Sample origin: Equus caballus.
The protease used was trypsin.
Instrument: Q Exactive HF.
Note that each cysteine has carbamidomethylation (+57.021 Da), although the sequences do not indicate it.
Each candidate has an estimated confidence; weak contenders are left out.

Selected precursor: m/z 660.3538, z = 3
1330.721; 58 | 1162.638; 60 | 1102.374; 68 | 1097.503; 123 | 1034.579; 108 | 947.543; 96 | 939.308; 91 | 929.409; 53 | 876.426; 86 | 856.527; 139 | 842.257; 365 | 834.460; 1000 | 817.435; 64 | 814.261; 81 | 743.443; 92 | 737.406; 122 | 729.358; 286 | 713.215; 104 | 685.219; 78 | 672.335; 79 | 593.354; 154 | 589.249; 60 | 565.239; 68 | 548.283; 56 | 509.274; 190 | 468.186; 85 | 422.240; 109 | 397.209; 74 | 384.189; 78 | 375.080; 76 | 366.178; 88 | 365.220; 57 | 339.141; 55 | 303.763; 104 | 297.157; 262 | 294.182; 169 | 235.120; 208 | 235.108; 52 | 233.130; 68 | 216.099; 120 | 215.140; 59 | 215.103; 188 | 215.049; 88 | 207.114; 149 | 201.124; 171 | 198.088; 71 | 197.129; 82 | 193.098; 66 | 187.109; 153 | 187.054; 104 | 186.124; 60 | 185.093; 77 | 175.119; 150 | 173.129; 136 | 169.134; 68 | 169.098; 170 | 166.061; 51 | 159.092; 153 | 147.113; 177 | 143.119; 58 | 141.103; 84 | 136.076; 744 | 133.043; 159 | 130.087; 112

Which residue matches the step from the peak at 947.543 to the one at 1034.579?
The gap comes to 87.036. The residue that fits is serine (S), residue mass 87.032.

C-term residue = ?
R, arginine.

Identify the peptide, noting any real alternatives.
{"VDLSFSPAQSLPGSPAHLR": "confident"}

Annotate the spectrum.
| m/z | ion |
|---|---|
| 175.119 | y(1) +R |
| 593.354 | y(5) |
| 737.406 | y(7) +GS |
| 834.460 | y(8) +P |
| 947.543 | y(9) +L |
| 1034.579 | y(10) +S |
| 1162.638 | y(11) +Q |
| 1330.721 | y(13) +PA |
| 215.103 | b(2) +VD |
| 817.435 | y(8)-NH3 |
| 509.274 | y(10)-NH3²⁺ |
| 397.209 | b(4)-H2O |
| 187.109 | a(2) |
| 297.157 | internal-PAQ |
| 384.189 | internal-SPAQ |

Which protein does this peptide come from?
Alpha-2-macroglobulin (A2M, F6RI47), residues 568 to 586.

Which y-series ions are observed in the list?
y1, y5, y7, y8, y9, y10, y11 and y13.